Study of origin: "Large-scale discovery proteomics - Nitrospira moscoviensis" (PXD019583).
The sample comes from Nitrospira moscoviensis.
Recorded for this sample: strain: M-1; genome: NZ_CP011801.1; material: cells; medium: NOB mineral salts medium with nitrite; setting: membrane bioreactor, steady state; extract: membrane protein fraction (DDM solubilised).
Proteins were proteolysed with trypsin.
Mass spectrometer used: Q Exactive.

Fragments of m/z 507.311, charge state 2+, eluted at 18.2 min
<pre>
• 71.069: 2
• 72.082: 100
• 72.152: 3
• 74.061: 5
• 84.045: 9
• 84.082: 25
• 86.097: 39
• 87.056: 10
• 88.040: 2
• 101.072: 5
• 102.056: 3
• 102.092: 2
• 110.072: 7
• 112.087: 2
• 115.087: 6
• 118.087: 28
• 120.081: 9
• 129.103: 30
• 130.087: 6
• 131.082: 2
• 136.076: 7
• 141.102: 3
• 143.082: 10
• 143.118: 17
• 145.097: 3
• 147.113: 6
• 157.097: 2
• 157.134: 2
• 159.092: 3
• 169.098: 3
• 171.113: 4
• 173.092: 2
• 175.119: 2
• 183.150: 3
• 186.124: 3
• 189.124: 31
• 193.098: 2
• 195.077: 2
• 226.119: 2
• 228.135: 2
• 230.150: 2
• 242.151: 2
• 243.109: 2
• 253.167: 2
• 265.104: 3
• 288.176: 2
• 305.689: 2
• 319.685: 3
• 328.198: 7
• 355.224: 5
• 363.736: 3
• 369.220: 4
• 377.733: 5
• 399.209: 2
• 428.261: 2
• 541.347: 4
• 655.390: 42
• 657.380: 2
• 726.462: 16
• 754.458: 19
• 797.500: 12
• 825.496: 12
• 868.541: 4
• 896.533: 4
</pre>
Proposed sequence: LRGTLNVAAV (0.99)
Chemical formula: C44H80N14O13
Share of listed intensity explained: 67%
Backbone bonds with an ion: 6 of 9
Protein match: Chaperonin GroEL (groEL, A0A0K2G9S5)
Residues: 266-275
Protein's organism: Nitrospira moscoviensis
Order not fixed by the main ion series: L1-T4
Explained peaks: 72.082 imm V, 74.061 imm T, 86.097 imm L/I, 87.056 imm N, 112.087 imm R-NH3, 115.087 int AA-CO, 118.087 y1, 143.082 int AA, 171.113 y2-H2O, 189.124 y2, 228.135 int LN, 242.151 y3-H2O, 253.167 b2-NH3, 319.685 b6-NH3++, 328.198 b6++, 369.220 b7-NH3++, 377.733 b7++, 428.261 b4, 541.347 b5, 655.390 b6, 726.462 a7, 754.458 b7, 797.500 a8, 825.496 b8, 868.541 a9, 896.533 b9